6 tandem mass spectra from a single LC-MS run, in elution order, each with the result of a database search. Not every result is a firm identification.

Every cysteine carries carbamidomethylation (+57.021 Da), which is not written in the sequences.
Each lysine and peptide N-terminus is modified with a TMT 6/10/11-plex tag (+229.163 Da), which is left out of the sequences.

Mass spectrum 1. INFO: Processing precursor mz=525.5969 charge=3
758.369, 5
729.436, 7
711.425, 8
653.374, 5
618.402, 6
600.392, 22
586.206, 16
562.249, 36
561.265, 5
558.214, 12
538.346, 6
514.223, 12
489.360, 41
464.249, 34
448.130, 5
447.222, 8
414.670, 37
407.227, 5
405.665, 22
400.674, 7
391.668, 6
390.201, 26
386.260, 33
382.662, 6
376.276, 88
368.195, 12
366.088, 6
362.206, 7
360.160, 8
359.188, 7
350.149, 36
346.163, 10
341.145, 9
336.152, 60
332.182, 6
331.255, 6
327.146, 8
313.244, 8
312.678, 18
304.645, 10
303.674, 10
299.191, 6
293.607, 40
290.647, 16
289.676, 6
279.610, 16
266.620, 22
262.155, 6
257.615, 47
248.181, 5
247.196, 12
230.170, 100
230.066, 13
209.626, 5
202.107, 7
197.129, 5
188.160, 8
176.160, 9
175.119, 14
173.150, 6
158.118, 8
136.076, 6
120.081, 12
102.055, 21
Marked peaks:
* 376.28 = y1 +K
* 489.36 = y2 +L
* 618.40 = y3 +E
* 390.20 = b1 +C
* 447.22 = b2 +G
* 586.21 = b3 +D(+23.96)
* 600.39 = y3-18
* 729.44 = y4-18
* 362.21 = a1
* 558.21 = a3
* 102.06 = imm. E
* 230.17 = tag ion
Ranking:
- CGDLEEELK with an aluminium ion in place of three protons (+23.958 Da) (unlocalised) 90%

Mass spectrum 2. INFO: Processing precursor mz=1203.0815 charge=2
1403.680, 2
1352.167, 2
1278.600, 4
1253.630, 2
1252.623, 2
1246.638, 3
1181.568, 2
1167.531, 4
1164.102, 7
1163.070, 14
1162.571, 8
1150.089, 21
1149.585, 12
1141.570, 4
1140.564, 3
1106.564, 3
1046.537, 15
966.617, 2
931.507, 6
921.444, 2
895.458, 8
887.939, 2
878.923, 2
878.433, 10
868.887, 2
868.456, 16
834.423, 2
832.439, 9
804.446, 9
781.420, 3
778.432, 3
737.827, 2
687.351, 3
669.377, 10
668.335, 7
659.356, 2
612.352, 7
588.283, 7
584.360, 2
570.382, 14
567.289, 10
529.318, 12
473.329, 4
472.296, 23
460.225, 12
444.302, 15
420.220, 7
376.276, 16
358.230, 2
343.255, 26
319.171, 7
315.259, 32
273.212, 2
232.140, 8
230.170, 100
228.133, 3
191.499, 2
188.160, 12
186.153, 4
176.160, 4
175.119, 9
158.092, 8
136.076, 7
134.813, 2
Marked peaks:
* 175.12 = y1 +R
* 232.14 = y2 +G
* 319.17 = y3 +S
* 420.22 = y4 +T
* 567.29 = y5 +F
* 668.34 = y6 +T
* 781.42 = y7 +I
* 895.46 = y8 +N
* 343.26 = b1 +I
* 472.30 = b2 +E
* 529.32 = b3 +G
* 158.09 = y1-17
* 1278.60 = y11-17
* 612.35 = b4-64
* 669.38 = b5-64
* 832.44 = b6-64
* 878.43 = b6-18
* 931.51 = b7-64
* 1046.54 = b8-64
* 315.26 = a1
* 444.30 = a2
* 136.08 = imm. Y
* 230.17 = tag ion
Ranking:
- IEGM(+15.99)GYVDEN(+0.98)RNITFTSGR 80%
- IEGM(+15.99)GYVDENRN(+0.98)ITFTSGR 10%
Protein's organism: Mus musculus

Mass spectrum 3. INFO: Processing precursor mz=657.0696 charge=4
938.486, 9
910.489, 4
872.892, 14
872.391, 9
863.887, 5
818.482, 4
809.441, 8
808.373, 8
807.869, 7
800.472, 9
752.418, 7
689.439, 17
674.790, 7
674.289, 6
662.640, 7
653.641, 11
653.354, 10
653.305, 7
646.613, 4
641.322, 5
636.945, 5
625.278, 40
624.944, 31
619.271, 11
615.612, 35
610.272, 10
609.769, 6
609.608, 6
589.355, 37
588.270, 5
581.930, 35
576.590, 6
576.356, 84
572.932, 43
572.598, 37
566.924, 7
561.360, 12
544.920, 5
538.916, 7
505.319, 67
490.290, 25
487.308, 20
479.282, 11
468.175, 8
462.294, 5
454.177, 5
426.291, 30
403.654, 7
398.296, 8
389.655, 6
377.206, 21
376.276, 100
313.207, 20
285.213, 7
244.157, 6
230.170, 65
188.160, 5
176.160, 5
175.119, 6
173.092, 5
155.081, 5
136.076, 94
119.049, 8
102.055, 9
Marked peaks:
* 376.28 = y1 +K
* 505.32 = y2 +E
* 576.36 = y3 +A
* 689.44 = y4 +I
* 818.48 = y5 +E
* 377.21 = b1 +M(+15.99)
* 490.29 = b2 +L
* 653.35 = b3 +Y
* 487.31 = y2-18
* 244.16 = y2-18^2
* 800.47 = y5-18
* 426.29 = b2-64
* 589.36 = b3-64
* 752.42 = b4-64
* 809.44 = b5-64
* 938.49 = b6-64
* 462.29 = a2
* 155.08 = int(GP)
* 102.06 = imm. E
* 136.08 = imm. Y
* 230.17 = tag ion
Ranking:
- M(+15.99)LYYGENQELGPEEIAEK + a potassium ion in place of a proton (+37.956 Da) (site open) 40%

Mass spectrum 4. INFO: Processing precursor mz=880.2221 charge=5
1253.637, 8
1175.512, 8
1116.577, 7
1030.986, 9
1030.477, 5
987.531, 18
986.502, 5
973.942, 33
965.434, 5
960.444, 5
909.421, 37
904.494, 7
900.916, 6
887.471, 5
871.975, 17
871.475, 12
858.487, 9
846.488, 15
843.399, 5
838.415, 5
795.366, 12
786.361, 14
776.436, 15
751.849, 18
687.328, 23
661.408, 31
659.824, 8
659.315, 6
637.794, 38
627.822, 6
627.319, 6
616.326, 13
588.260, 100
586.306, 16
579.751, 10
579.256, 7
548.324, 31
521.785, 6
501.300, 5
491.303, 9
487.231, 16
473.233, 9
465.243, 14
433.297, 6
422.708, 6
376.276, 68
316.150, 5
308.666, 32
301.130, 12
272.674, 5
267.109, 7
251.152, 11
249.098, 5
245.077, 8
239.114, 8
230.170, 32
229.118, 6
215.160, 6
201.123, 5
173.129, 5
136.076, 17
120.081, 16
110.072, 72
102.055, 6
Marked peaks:
* 376.28 = y1 +K
* 491.30 = y2 +D
* 548.32 = y3 +G
* 661.41 = y4 +L
* 776.44 = y5 +D
* 904.49 = y6 +Q
* 659.32 = y9^2 +HEM(+15.99)
* 501.30 = b2 +RD
* 251.15 = b2^2
* 616.33 = b3 +D
* 308.67 = b3^2
* 422.71 = b5^2 +NN
* 487.23 = b6^2 +E
* 1175.51 = b8 +SD
* 588.26 = b8^2
* 637.79 = b9^2 +V
* 687.33 = b10^2 +V
* 751.85 = b11^2 +E
* 795.37 = b12^2 +S
* 909.42 = b14^2 +LD
* 973.94 = b15^2 +E
* 1030.48 = b16^2 +I
* 887.47 = y6-17
* 987.53 = y7-64
* 1116.58 = y8-64
* 1253.64 = y9-64
* 627.32 = y9-64^2
* 579.26 = b8-18^2
* 579.75 = b8-17^2
* 786.36 = b12-18^2
* 843.40 = b13-17^2
* 900.92 = b14-17^2
* 965.43 = b15-17^2
* 173.13 = int(SL-28)
* 201.12 = int(SL)
* 229.12 = int(VE)
* 239.11 = int(HT)
* 245.08 = int(DE)
* 249.10 = int(HE-18)
* 267.11 = int(HE)
* 301.13 = int(YH)
* 316.15 = int(VES)
* 102.06 = imm. E
* 110.07 = imm. H
* 120.08 = imm. F
* 136.08 = imm. Y
* 230.17 = tag ion
* 627.82 = y9-64^2+i
* 1030.99 = b16^2+i
Ranking:
- RDDNNESDVVESLDEIYHTGTFAQIHEM(+15.99)QDLGDK picked at isotope +2 85%
- RDDNNESDVVESLDEIYHTGTFAQIH(+15.99)EMQDLGDK picked at isotope +2 10%
Matched intensity: 86%
Protein's organism: Mus musculus

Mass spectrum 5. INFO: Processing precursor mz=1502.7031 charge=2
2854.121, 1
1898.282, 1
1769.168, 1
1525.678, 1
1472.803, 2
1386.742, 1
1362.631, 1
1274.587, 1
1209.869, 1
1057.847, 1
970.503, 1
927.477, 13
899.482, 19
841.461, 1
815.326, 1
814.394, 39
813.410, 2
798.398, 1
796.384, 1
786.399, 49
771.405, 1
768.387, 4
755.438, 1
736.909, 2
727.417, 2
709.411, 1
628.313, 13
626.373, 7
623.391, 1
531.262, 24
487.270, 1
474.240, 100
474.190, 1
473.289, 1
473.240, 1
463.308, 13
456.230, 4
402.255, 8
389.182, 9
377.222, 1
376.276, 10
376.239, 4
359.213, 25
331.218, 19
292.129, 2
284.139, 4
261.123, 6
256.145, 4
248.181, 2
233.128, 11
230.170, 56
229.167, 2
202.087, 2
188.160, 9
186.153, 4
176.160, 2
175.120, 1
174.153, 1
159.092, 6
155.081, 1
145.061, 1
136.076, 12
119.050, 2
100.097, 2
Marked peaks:
* 376.28 = y1 +K
* 463.31 = y2 +S
* 626.37 = y3 +Y
* 727.42 = y4 +T
* 841.46 = y5 +N
* 970.50 = y6 +E
* 1274.59 = y9 +GSC
* 359.21 = b1 +E
* 474.24 = b2 +D
* 531.26 = b3 +G
* 628.31 = b4 +P
* 814.39 = b5 +W
* 927.48 = b6 +I
* 709.41 = y4-18
* 456.23 = b2-18
* 796.38 = b5-18
* 331.22 = a1
* 786.40 = a5
* 899.48 = a6
* 145.06 = int(SG)
* 155.08 = int(GP)
* 233.13 = int(PY-28)
* 256.15 = int(PW-28)
* 261.12 = int(PY)
* 284.14 = int(PW)
* 292.13 = int(YQ)
* 389.18 = int(PYQ)
* 136.08 = imm. Y
* 159.09 = imm. W
* 230.17 = tag ion
Ranking:
- EDGPWIPYQYYSGSCENTYSK picked at isotope +2 99%
Matched intensity: 87%
Protein's organism: Mus musculus

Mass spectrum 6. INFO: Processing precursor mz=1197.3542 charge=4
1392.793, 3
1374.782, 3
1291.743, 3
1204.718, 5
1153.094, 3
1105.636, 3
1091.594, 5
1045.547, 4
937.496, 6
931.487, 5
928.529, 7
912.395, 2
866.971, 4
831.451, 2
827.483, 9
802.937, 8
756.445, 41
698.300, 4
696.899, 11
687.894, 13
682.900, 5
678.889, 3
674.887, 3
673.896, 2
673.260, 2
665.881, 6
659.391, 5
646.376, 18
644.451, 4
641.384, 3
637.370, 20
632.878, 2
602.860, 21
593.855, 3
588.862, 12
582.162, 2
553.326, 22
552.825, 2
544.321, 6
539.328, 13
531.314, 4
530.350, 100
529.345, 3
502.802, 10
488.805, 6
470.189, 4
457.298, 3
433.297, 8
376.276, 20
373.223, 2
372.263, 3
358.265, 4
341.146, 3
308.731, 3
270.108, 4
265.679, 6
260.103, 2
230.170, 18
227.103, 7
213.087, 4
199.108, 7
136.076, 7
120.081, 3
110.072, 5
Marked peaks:
* 376.28 = y1 +K
* 433.30 = y2 +G
* 530.35 = y3 +P
* 265.68 = y3^2
* 659.39 = y4 +E
* 756.45 = y5 +P
* 827.48 = y6 +A
* 928.53 = y7 +T
* 1091.59 = y8 +Y
* 644.45 = b2 +GK
* 372.26 = b3^2 +V
* 502.80 = b5^2 +TC
* 1105.64 = b6 +T
* 553.33 = b6^2
* 1204.72 = b7 +V
* 602.86 = b7^2
* 1291.74 = b8 +S
* 646.38 = b8^2
* 1392.79 = b9 +T
* 696.90 = b9^2
* 802.94 = b11^2 +PD
* 831.45 = b12^2 +G
* 866.97 = b13^2 +A
* 931.49 = b14^2 +E
* 1045.55 = b16^2 +LD
* 358.27 = y1-18
* 641.38 = y4-18
* 544.32 = b6-18^2
* 593.86 = b7-18^2
* 637.37 = b8-18^2
* 1374.78 = b9-18
* 687.89 = b9-18^2
* 199.11 = int(TP)
* 213.09 = int(PD)
* 227.10 = int(PE)
* 270.11 = int(PDG)
* 341.15 = int(PDGA)
* 470.19 = int(PDGAE)
* 110.07 = imm. H
* 120.08 = imm. F
* 136.08 = imm. Y
* 230.17 = tag ion
Ranking:
- GKVTCTVSTPDGAELDVDVVENHDGTFDIYYTAPEPGK picked at isotope +2 95%
Matched intensity: 83%
Protein's organism: Mus musculus

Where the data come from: Organism(s): Mus musculus. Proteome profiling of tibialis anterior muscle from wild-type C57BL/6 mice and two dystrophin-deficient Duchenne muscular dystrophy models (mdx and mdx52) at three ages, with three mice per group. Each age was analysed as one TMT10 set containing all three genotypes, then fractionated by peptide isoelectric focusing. Sample conditions: strain: C57BL/6 background; material: tibialis anterior muscle; health: mixed: healthy and Duchenne muscular dystrophy models; time: 80 weeks of age; multiplexed genotypes: wild type, mdx, mdx52 (3 mice each); fraction: IEF fraction 21. Digestion enzyme: trypsin. Mass spectrometer Q Exactive, fragmentation HCD.